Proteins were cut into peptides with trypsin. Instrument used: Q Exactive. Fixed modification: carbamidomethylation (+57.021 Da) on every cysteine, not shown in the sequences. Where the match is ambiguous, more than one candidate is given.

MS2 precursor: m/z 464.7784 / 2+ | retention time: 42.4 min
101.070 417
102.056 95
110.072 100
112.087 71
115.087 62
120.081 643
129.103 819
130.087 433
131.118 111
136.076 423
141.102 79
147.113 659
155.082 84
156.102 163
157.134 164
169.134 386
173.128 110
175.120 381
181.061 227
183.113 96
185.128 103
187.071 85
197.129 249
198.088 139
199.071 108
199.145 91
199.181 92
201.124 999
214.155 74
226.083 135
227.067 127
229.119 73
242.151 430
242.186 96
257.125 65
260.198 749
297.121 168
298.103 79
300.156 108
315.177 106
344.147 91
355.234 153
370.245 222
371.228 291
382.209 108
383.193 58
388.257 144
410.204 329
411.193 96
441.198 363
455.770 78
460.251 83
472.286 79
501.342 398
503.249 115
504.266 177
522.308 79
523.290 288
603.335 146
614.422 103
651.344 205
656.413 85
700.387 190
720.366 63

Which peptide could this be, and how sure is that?
QDALLQLK (high)

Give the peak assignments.
129.103 [y(1)-H2O+], 260.198 [y(2)+], 147.113 [y(1)+], 130.087 [y(1)-NH3+], 101.070 [a(1)+], 501.342 [y(4)+], 410.204 [b(4)-H2O+], 371.228 [y(3)-NH3+], 523.290 [b(5)-H2O+], 370.245 [y(3)-H2O+], 651.344 [b(6)-H2O+], 297.121 [b(3)-H2O+], 355.234 [int. LLQ], 388.257 [y(3)+], 226.083 [b(2)-H2O+], 227.067 [b(2)-NH3+], 300.156 [int. DAL], 614.422 [y(5)+], 242.186 [y(2)-H2O+], 411.193 [b(4)-NH3+], 298.103 [b(3)-NH3+], 455.770 [precursor-H2O++]

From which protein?
ABC-type uncharacterized transport system domain-containing protein (HMPREF9195_00931, A0AA87NMT6, Treponema medium), residues 462 to 469.

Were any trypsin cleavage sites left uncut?
Count: 0.

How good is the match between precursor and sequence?
The m/z calculates to 464.7767, so the error is +3.6 ppm.

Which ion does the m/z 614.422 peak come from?
The signal at m/z 614.422 is annotated y(5)+: the last 5 residues (LLQLK), charge 1+.